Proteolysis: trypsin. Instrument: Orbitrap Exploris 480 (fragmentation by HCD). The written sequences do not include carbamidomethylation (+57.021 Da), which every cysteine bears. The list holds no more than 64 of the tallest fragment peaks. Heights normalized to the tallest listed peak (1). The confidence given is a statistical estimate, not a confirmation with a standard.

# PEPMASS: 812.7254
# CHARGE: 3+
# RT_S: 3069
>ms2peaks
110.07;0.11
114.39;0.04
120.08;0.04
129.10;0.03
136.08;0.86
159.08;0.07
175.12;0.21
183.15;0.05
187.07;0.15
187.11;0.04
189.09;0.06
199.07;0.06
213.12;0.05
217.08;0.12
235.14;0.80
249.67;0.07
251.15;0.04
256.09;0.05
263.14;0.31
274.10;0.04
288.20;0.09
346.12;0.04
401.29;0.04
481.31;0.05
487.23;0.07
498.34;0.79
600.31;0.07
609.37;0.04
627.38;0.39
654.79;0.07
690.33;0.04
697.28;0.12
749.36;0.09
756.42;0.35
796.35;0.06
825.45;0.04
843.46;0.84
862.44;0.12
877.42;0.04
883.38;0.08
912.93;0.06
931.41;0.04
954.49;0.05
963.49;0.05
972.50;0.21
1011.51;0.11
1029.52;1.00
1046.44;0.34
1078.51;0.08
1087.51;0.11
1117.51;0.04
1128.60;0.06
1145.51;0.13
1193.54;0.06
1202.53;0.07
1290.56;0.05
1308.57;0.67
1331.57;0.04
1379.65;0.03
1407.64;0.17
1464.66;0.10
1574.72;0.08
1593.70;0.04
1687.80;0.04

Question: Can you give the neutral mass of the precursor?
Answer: Result 2435.154 Da; calc: (m/z − 1.00728) × 3.

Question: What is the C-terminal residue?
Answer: R (arginine).

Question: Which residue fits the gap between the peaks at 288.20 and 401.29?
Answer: Peak-to-peak difference 113.09; matches leucine or isoleucine (L/I), residue mass 113.08.

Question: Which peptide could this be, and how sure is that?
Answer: YVYSVHLTDDDVGESEEPILR [99%]

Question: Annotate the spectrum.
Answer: H immonium = 110.07 | Y immonium = 136.08 | internal-GE-CO = 159.08 | y1 = 175.12 | internal-GE = 187.07 | internal-SV = 187.11 | internal-TD-CO = 189.09 | internal-TD-H2O = 199.07 | internal-TD = 217.08 | a2 = 235.14 | y4++ = 249.67 | internal-HL = 251.15 | internal-GES-H2O = 256.09 | b2 = 263.14 | internal-GES = 274.10 | y2 = 288.20 | internal-ESE = 346.12 | y3 = 401.29 | y4-NH3 = 481.31 | internal-YSVH = 487.23 | y4 = 498.34 | y5-H2O = 609.37 | y5 = 627.38 | b11++ = 654.79 | b6 = 749.36 | y6 = 756.42 | y7-H2O = 825.45 | y7 = 843.46 | b7 = 862.44 | y16++ = 912.93 | y8-H2O = 954.49 | b8 = 963.49 | y8 = 972.50 | y9-H2O = 1011.51 | y9 = 1029.52 | b9 = 1078.51 | y19++ = 1087.51 | y10 = 1128.60 | b10 = 1193.54 | b11-H2O = 1290.56 | b11 = 1308.57 | a12 = 1379.65 | b12 = 1407.64 | b13 = 1464.66 | y14 = 1574.72 | b14 = 1593.70 | y15 = 1687.80

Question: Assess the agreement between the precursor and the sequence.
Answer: A theoretical m/z of 812.7237 puts the error at +2.1 ppm.

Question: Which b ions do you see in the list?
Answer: b2, b6, b7, b8, b9, b10, b11, b12, b13 and b14.

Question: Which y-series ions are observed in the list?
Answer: y1, y2, y3, y4, y5, y6, y7, y8, y9, y10, y14, y15, y16 and y19.

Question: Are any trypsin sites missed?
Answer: Missed cleavages: none.